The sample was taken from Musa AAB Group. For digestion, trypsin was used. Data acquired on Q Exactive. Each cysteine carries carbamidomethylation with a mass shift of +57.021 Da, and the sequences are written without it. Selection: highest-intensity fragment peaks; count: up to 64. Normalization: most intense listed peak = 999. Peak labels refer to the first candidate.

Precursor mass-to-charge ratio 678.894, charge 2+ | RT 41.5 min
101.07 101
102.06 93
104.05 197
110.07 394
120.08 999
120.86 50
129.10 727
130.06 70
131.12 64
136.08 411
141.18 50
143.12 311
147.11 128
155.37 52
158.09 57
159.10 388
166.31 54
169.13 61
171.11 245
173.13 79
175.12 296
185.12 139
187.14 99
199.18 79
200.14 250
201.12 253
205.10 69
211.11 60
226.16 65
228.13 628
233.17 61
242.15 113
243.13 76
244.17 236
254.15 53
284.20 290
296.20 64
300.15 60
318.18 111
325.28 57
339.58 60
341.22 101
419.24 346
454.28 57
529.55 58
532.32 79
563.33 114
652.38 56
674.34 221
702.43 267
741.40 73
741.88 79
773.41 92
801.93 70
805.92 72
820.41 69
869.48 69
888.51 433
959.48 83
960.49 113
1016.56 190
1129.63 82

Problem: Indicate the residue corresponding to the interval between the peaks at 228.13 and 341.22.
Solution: The residue matching the gap of 113.09 is leucine or isoleucine (L/I), residue mass 113.08.

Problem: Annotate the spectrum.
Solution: 101.07 = imm Q, 120.08 = imm F, 158.09 = y1-17, 175.12 = y1, 200.14 = a2, 211.11 = b2-17, 228.13 = b2, 284.20 = internal GLI, 341.22 = b3, 419.24 = y3, 532.32 = y4, 702.43 = y6, 888.51 = y7, 1016.56 = y8, 1129.63 = y9

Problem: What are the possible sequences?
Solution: LNLQWGLIPFR
Certainty: high, 99%

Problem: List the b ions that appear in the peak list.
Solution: b2 and b3.

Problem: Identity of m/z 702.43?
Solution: Peak m/z 702.43 -> y6: the last 6 residues (GLIPFR), charge 1+.